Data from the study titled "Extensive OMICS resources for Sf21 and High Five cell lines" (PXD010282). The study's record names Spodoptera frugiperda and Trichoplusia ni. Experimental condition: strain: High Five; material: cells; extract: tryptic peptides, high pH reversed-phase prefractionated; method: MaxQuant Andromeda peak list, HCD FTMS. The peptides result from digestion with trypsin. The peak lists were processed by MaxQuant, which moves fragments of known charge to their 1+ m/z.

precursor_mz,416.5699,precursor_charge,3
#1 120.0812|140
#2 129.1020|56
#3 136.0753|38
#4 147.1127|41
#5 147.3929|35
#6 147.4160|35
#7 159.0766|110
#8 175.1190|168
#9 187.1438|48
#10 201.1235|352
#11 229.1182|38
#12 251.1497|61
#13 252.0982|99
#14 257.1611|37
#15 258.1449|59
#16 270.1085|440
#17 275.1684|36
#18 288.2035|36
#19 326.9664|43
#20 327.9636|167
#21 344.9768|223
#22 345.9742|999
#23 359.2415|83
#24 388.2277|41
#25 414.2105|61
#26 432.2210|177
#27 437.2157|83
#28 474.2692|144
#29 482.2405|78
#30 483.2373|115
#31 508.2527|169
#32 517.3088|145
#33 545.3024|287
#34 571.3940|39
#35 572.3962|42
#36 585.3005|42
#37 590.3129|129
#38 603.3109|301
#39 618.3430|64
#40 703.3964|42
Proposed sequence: RSTSLLDSLQK
Estimated confidence: about even
Also possible: RSTSLLDSIQK (about even)
Measured neutral mass: 1246.688 Da
Marked peaks (best match):
m/z 129.10: y1-H2O
m/z 147.11: y1
m/z 257.16: y2-H2O
m/z 258.14: y2-NH3
m/z 275.17: y2
m/z 414.21: b4-H2O
m/z 432.22: b4
m/z 517.31: a5
m/z 545.30: b5
m/z 590.31: y5
m/z 703.40: y6